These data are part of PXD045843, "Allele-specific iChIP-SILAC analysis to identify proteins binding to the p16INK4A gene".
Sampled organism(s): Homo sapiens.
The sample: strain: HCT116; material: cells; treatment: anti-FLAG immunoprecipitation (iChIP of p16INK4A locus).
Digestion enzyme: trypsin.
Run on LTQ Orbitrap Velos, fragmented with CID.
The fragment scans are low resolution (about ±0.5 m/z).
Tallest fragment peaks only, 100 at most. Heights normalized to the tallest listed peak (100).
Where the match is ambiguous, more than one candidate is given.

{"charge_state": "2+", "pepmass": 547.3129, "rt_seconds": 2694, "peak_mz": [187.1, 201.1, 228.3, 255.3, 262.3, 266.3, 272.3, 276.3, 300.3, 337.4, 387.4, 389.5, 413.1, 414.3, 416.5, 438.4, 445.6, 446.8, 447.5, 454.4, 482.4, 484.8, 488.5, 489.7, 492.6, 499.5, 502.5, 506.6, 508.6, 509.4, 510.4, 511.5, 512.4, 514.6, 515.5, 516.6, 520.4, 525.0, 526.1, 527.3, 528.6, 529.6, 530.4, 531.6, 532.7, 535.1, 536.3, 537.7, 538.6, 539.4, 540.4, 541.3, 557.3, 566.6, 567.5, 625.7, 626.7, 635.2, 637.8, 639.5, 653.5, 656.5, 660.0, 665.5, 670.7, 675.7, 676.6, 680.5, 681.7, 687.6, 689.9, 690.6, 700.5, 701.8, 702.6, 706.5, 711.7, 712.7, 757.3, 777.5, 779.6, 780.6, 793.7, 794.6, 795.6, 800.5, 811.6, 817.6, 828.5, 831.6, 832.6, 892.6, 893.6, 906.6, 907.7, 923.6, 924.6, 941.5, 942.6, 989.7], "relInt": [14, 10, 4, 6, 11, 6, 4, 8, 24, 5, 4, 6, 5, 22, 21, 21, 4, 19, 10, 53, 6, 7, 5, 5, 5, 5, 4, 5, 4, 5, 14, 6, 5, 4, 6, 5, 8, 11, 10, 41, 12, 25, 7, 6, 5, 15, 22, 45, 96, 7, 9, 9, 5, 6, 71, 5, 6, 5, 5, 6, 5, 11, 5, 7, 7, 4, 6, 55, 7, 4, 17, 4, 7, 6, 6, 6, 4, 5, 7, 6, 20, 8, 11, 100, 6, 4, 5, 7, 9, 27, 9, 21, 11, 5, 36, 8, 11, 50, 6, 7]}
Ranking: {"DALNIETAIK[+6.0201]": "very strong"}
Molecular formula: C41[13C]6H82N12O17; Mass error: -0.9 ppm; Explained intensity: 52%; Bonds covered: 8 of 9; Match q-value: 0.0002
Peak labels: b2 187.1, y2 266.3, a3 272.3, b3 300.3, y3 337.4, b4 414.3, y4 438.4, y8^2 454.4, b5-18 509.4, b5-17 510.4, b5-17 iso1 511.5, b5 527.3, prec-18^2 538.6, y5 567.5, b6 656.5, y6 680.5, y6 iso1 681.7, y7-17 777.5, y7 794.6, y7 iso1 795.6, b8-17 811.6, b8 828.5, y8 907.7, b9-18 923.6, b9-17 924.6, b9 941.5, b9 iso1 942.6